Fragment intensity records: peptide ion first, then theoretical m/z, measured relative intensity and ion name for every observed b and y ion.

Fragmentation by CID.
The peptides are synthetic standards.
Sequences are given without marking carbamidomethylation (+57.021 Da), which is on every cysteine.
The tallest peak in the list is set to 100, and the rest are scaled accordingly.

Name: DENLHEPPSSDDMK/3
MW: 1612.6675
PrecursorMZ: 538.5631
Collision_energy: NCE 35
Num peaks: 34
245.077 17 b2
278.153 25 y2
298.123 1 y5^2+
305.135 1 b5^2+
359.120 4 b3
369.656 3 b6^2+
390.166 10 y7^2+
393.180 2 y3
418.183 17 b7^2+
438.692 29 y8^2+
466.709 9 b8^2+
472.204 4 b4
503.213 3 y9^2+
508.207 3 y4
510.225 10 b9^2+
553.741 2 b10^2+
571.743 12 y10^2+
595.239 10 y5
609.263 6 b5
611.255 1 b11^2+
628.285 14 y11^2+
668.768 21 b12^2+
682.271 15 y6
685.306 100 y12^2+
734.288 1 b13^2+
738.305 27 b6
749.828 1 y13^2+
779.324 20 y7
835.358 7 b7
876.377 5 y8
932.411 1 b8
1005.419 1 y9
1019.443 1 b9
1336.529 1 b12

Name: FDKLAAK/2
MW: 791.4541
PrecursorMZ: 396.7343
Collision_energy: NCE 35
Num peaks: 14
147.113 34 y1
218.150 20 y2
263.103 40 b2
265.687 23 y5^2+
288.163 18 b5^2+
289.187 30 y3
323.200 21 y6^2+
391.198 100 b3
402.271 34 y4
504.282 27 b4
530.366 100 y5
575.319 19 b5
645.393 56 y6
646.356 69 b6

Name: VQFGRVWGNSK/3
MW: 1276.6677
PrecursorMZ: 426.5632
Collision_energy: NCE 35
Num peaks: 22
147.113 1 y1
203.108 1 y4^2+
228.134 13 b2
234.145 1 y2
294.666 1 b5^2+
296.148 1 y5^2+
344.200 1 b6^2+
348.188 1 y3
375.203 2 b3
405.209 2 y4
437.240 1 b7^2+
452.243 8 y8^2+
465.751 1 b8^2+
522.772 1 b9^2+
525.778 100 y9^2+
566.288 1 b10^2+
588.325 1 b5
589.807 11 y10^2+
591.289 2 y5
687.394 1 b6
690.357 1 y6
873.473 1 b7

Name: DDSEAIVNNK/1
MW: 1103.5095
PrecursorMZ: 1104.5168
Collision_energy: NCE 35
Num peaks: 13
375.199 26 y3
447.136 2 b4
474.267 48 y4
518.173 17 b5
587.351 19 y5
631.257 35 b6
658.388 28 y6
730.325 20 b7
787.431 5 y7
844.368 11 b8
874.463 100 y8
958.411 11 b9
989.490 58 y9